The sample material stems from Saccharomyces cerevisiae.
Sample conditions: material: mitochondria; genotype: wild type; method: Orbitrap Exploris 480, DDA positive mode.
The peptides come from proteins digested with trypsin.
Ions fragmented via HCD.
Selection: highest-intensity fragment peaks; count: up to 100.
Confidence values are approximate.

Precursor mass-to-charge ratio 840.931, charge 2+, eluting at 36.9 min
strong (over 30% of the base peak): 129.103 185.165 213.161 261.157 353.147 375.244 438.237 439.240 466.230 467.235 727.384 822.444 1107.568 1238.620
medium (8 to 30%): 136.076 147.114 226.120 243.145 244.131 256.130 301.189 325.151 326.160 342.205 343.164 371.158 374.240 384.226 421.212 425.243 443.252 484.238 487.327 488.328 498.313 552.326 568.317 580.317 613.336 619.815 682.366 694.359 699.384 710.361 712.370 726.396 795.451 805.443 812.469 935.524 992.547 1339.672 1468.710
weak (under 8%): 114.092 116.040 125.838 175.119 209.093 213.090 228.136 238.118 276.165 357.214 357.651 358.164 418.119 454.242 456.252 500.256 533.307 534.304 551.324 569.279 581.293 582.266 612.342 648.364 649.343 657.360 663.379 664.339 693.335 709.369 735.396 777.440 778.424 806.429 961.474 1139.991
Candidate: VIETMN(+0.98)GLSSTTAVTR
Conf.: 99%
Mods: deamidation on N6
Calculated mass: 1679.8400 Da
Cleavages seen: 12 of 15
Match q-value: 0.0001
Neutral mass: 1679.847 Da
Residues the ladder does not order: V1-I2, T11-A13
Marked peaks:
- 1107.568: y(11)
- 822.444: y(8)
- 185.165: a(2)
- 213.161: b(2)
- 375.244: y(3)
- 1238.620: y(12)
- 992.547: y(10)
- 1339.672: y(13)
- 1468.710: y(14)
- 342.205: b(3)
- 935.524: y(9)
- 443.252: b(4)
- 619.815: y(12)++
- 425.243: b(4)-H2O
- 735.396: y(7)
- 175.119: y(1)
- 276.165: y(2)
- 648.364: y(6)